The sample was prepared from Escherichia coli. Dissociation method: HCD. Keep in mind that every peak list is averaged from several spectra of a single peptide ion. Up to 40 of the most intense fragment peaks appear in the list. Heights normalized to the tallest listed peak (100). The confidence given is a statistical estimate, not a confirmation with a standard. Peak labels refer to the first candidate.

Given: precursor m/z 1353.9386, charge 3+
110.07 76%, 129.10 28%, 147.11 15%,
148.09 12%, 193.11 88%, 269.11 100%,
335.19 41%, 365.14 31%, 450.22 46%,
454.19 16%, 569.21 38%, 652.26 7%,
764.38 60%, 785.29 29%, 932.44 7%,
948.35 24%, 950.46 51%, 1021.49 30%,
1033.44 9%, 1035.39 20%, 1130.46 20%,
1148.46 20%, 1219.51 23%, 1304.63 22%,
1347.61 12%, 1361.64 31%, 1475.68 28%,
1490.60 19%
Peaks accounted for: 147.11 (y1), 335.19 (y3), 450.22 (y4), 764.38 (y7), 950.46 (y8), 1021.49 (y9), 1304.63 (y11), 1361.64 (y12), 269.11 (b2), 454.19 (b4), 569.21 (b5), 785.29 (b7), 948.35 (b8), 1035.39 (b9), 1148.46 (b10), 1219.51 (b11), 1490.60 (b14), 129.10 (y1-18), 932.44 (y8-18), 1347.61 (y25-18^2), 365.14 (b3-18), 1130.46 (b10-18), 110.07 (imm. H)
Sequence: HMNADTDYSIAEAAFN[+0.9840]KGETAMTIN[+0.9840]GPWAWSNIDTSK
ID confidence: 0.90
Competing matches: -
Share of listed intensity explained: 84%; Backbone bonds with an ion: 17 of 36; Protein: Maltose/maltodextrin-binding periplasmic protein (malE, P0AEX9); Order not fixed by the main ion series: H1-M2, N3-A4, T6-D7, E12-A14, F15-N25, P27-W28, S31-I33, T35-S36